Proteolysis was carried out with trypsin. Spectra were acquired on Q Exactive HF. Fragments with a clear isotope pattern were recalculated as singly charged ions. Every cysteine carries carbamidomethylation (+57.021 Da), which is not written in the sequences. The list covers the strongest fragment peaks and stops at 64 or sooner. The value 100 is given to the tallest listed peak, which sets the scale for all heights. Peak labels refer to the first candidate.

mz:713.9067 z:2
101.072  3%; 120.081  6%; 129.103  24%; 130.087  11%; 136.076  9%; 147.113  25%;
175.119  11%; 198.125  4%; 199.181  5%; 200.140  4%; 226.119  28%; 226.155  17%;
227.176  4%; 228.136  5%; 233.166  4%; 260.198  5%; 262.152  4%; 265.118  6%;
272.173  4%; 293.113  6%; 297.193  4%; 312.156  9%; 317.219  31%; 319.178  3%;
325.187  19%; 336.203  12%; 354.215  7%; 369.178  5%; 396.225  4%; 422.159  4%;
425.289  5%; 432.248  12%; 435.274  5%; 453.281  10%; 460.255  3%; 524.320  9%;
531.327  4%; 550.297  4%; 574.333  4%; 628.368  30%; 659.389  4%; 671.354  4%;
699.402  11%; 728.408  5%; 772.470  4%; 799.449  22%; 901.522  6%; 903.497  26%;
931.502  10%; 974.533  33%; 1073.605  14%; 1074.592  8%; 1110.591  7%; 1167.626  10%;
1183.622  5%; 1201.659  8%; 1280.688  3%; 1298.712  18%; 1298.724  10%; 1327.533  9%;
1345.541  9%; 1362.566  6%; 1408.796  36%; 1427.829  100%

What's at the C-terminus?
Lysine, i.e. K.

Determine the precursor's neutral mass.
It comes to 1425.799 Da, via (m/z − 1.00728) × 2.

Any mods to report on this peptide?
No, none to report.

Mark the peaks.
imm Q 101.072; imm F 120.081; y1-H2O+ 129.103; y1-NH3+ 130.087; y1+ 147.113; PQ-CO internal 198.125; QV-CO internal 200.140; PQ internal 226.119; b2+ 226.155; QV internal 228.136; y2+ 260.198; PVD internal 312.156; y3+ 317.219; PQV internal 325.187; b3-H2O+ 336.203; b3+ 354.215; PVDG internal 369.178; PQVA internal 396.225; a4+ 425.289; y4+ 432.248; b4-H2O+ 435.274; b4+ 453.281; b5+ 524.320; y6+ 628.368; y7+ 699.402; b7+ 728.408; b8+ 799.449; y9+ 903.497; y10+ 974.533; y11+ 1073.605; b11+ 1110.591; b12+ 1167.626; y12+ 1201.659; y13+ 1298.712

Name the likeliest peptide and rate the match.
KPQVAGFAPVDGLK (confidence 0.99)